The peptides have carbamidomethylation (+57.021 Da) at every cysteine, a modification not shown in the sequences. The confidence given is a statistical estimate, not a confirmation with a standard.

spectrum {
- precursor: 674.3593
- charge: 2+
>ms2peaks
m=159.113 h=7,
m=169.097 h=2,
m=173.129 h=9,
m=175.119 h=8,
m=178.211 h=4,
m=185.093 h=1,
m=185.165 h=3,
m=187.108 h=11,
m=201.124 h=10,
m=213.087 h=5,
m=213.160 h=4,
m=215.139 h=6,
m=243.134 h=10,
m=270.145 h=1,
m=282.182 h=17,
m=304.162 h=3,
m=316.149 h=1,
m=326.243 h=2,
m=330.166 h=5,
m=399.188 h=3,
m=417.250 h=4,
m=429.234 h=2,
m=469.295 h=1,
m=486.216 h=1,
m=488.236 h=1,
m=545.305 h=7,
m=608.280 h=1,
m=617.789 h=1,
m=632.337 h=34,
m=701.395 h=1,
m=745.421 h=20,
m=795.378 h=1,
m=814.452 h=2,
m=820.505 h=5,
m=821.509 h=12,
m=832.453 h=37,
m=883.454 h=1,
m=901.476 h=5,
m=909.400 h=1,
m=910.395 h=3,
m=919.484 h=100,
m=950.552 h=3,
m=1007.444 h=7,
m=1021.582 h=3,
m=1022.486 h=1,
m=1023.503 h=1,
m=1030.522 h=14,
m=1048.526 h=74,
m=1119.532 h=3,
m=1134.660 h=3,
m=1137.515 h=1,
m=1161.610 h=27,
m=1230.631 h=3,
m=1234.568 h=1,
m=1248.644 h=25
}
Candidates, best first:
1) VSLESSLSQLER (confidence 0.99)
PTMs: none
Elemental formula: C56H98N16O22
Share of listed intensity explained: 85%
Bond coverage: 11 of 11
Protein match: Uncharacterized protein LOC113495168 (LOC113495168, A0A7E5VMR9)
Protein positions: 2085-2096
Precursor neutral mass: 1346.704 Da
Explained peaks: 159.113 a2+, 169.097 b2-H2O+, 173.129 internal SL-CO, 175.119 y1+, 187.108 b2+, 201.124 internal SL, 215.139 internal LE-CO, 243.134 internal LE, 282.182 b3-H2O+, 304.162 y2+, 330.166 internal SLE, 417.250 y3+, 429.234 b4+, 545.305 y4+, 632.337 y5+, 745.421 y6+, 832.453 y7+, 901.476 y8-H2O+, 919.484 y8+, 1030.522 y9-H2O+, 1048.526 y9+, 1161.610 y10+, 1230.631 y11-H2O+, 1248.644 y11+

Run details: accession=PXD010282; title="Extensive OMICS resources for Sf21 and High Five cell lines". Organisms in this study: Spodoptera frugiperda and Trichoplusia ni. Sample details: strain: High Five; material: cells; extract: tryptic peptides, high pH reversed-phase prefractionated; method: MaxQuant Andromeda peak list, HCD FTMS. The peptides result from digestion with trypsin. Fragments with a clear isotope pattern were recalculated as singly charged ions.